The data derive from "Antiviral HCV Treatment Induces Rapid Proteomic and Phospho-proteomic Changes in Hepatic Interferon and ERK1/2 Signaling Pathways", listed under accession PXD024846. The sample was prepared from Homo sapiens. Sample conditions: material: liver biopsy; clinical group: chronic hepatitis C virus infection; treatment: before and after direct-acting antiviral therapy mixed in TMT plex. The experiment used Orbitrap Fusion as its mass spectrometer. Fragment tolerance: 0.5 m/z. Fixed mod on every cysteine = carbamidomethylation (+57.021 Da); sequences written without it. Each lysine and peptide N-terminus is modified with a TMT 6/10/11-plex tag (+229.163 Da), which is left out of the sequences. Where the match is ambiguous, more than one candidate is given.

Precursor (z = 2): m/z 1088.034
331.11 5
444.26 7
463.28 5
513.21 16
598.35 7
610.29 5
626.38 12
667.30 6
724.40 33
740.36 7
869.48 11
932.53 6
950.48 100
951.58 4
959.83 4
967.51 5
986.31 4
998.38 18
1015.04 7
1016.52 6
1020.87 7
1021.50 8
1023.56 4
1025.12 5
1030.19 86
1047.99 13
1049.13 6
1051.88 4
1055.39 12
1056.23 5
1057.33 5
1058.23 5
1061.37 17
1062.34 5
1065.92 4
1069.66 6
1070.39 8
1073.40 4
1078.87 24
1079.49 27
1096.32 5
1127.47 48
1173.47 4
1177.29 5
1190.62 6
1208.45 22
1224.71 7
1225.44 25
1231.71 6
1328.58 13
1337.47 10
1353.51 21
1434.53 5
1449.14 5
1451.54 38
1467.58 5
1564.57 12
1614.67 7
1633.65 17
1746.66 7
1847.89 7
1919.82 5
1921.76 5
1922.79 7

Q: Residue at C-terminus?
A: The residue is lysine (K).

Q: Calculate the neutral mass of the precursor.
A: 2174.053 Da, obtained as 2 × (m/z − 1.00728).

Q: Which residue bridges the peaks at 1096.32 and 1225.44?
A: Gap 129.12: glutamate (E), residue mass 129.04.

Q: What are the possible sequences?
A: TLS(ph)INEEEPEGGFSK (95%)

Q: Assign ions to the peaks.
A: 331.11 b1; 444.26 b2; 463.28 y2; 513.21 b3-98; 610.29 y3; 626.38 b4-98; 667.30 y4; 724.40 y5 or b4; 740.36 b5-98; 869.48 b6-98; 932.53 y7-18; 950.48 y7; 951.58 y7 M+1; 967.51 b6; 998.38 b7-98; 1061.37 y8-18; 1078.87 precursor-18^2; 1079.49 y8; 1096.32 b7; 1127.47 b8-98; 1190.62 y9-18; 1208.45 y9; 1224.71 b9-98; 1225.44 b8; 1337.47 y10; 1353.51 b10-98; 1451.54 y11; 1467.58 b12-98; 1564.57 y12; 1614.67 b13-98; 1633.65 y13-98; 1746.66 y14-98

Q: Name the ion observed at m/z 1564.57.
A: m/z 1564.57 is identified as y12, representing the last 12 residues (INEEEPEGGFSK), charge 1+.

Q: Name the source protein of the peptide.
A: Liprin-beta-2 (PPFIBP2, Q8ND30), residues 327 to 341.

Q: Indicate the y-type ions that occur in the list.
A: y2, y3, y4, y7, y8, y9, y10, y11 and y12.

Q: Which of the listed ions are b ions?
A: b1, b2, b6, b7 and b8.